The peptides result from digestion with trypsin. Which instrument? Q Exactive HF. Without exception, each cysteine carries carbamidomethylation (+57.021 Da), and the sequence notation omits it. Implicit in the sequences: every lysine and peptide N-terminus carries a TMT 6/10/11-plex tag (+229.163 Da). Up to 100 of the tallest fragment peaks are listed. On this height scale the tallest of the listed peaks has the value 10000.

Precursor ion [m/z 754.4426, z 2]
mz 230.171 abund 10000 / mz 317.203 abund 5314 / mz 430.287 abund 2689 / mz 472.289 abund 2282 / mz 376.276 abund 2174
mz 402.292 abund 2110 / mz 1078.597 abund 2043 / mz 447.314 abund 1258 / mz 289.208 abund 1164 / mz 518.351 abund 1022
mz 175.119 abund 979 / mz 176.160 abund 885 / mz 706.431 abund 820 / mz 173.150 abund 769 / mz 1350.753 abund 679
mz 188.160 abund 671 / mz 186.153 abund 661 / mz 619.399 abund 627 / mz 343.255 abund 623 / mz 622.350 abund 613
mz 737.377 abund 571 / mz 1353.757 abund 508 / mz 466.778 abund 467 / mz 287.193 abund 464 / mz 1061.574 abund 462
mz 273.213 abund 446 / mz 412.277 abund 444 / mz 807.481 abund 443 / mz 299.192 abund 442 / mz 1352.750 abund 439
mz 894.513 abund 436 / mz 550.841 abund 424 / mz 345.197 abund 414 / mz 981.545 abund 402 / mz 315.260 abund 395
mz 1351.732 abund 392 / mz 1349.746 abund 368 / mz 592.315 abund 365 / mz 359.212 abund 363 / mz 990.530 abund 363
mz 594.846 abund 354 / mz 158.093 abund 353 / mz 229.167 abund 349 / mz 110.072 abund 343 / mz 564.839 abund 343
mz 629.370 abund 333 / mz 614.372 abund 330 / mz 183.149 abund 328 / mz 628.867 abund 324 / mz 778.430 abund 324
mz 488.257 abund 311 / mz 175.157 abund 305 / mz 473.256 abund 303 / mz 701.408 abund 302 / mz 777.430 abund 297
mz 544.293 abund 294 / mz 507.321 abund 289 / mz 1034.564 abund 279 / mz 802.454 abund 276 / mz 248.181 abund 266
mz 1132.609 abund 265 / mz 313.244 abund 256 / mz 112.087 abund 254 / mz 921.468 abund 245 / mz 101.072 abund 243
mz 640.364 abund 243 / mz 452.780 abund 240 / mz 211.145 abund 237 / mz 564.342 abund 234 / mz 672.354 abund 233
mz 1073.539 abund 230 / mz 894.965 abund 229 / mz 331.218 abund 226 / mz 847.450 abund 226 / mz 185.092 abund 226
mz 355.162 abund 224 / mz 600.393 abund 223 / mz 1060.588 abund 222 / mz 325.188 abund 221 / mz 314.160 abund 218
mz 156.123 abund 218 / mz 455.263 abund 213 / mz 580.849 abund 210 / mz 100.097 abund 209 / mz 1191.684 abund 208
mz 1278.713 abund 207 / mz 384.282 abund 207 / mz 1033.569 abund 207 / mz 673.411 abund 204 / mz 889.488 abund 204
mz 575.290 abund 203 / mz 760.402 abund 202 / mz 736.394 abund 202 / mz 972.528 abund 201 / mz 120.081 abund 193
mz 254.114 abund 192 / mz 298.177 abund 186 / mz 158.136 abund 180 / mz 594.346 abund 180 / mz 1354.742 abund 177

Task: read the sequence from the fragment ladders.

The precursor ion at m/z 754.4426 carries charge 2+, so its neutral mass is 1506.871 Da.

Reading the y ions from the C-terminus, with water plus a proton (19.018) as the start:
y1 376.276: +357.258 = K(+229.16)
y2 447.314: +71.038 = A
y3 518.351: +71.037 = A
y4 619.399: +101.048 = T
y5 706.431: +87.032 = S
y6 807.481: +101.050 = T
y7 894.513: +87.032 = S
y8 981.545: +87.032 = S
y9 1078.597: +97.052 = P
y10 1191.684: +113.087 = L/I
What is left from the last y ion to MH+: 316.19 = S with the terminal +229.16

b series from the N-terminal end, starting value H+ (1.007):
b1 317.203: +316.196 = S with the terminal +229.16
b2 430.287: +113.084 = L/I
b4 614.372: +184.085 = a mass that would fit P + S
b5 701.408: +87.036 = S
b6 802.454: +101.046 = T
b7 889.488: +87.034 = S
b8 990.530: +101.042 = T
b9 1061.574: +71.044 = A
b10 1132.609: +71.035 = A
From the final b ion to the whole peptide (MH+ minus water): 357.26 = K(+229.16)

Sequence matched: SLPSSTSTAAK (theoretical mass 1506.866 Da). The masses do not tell L from I, so that choice is not read from the ladders.

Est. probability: 99%
Peaks accounted for: y1 = 376.276; y2 = 447.314; y3 = 518.351; y4 = 619.399; y5 = 706.431; y6 = 807.481; y7 = 894.513; y8 = 981.545; y9 = 1078.597; y10 = 1191.684; b1 = 317.203; b2 = 430.287; b4 = 614.372; b5 = 701.408; b6 = 802.454; b7 = 889.488; b8 = 990.530; b9 = 1061.574; b10 = 1132.609; y9-H2O = 1060.588; b2-H2O = 412.277; b8-H2O = 972.528; a1 = 289.208; a2 = 402.292; a5 = 673.411; a9 = 1033.569; internal LPS = 298.177; tag ion = 230.171